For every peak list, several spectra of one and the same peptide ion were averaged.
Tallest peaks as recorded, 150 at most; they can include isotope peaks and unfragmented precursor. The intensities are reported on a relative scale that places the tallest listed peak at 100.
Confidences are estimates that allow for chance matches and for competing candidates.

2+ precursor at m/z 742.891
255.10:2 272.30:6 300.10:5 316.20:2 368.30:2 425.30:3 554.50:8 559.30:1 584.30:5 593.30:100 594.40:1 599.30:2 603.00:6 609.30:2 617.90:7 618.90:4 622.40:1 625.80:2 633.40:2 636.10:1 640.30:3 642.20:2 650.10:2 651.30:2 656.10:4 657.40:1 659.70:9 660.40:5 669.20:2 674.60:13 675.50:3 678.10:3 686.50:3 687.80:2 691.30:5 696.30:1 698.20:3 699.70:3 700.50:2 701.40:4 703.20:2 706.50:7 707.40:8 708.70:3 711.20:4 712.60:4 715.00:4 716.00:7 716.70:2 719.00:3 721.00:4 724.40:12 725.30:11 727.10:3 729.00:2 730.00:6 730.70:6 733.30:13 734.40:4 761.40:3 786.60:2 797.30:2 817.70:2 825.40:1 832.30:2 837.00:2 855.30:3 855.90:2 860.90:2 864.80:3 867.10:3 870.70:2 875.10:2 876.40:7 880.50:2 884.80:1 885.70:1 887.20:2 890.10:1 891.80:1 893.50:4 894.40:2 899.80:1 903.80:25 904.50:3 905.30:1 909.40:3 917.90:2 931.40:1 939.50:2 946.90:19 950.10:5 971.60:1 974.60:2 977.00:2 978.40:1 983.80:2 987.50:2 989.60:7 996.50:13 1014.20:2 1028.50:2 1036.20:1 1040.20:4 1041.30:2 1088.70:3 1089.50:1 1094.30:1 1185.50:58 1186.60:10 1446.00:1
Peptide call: WIPVLDTNELER - 99%
Formula: C67H105N17O21
Monoisotopic mass: 1483.7671 Da
Explained intensity: 40%
Bonds covered: 7 of 11
Organism: Schizosaccharomyces pombe
Residues the ladder does not order: W1-I2, E9-R12
Peak identities: 660.40 is y(5)+ | 761.40 is y(6)+ | 876.40 is y(7)+ | 989.60 is y(8)+ | 1088.70 is y(9)+ | 1185.50 is y(10)+ | 593.30 is y(10)++ | 300.10 is b(2)+ | 724.40 is b(6)+ | 939.50 is b(8)+ | 706.50 is b(6)-H2O+ | 272.30 is a(2)+ | 1089.50 is y(9)+ iso1 | 1186.60 is y(10)+ iso1

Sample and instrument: The material is from Schizosaccharomyces pombe. Fragmentation mode: CID. Fragment m/z values are accurate only to about 0.5.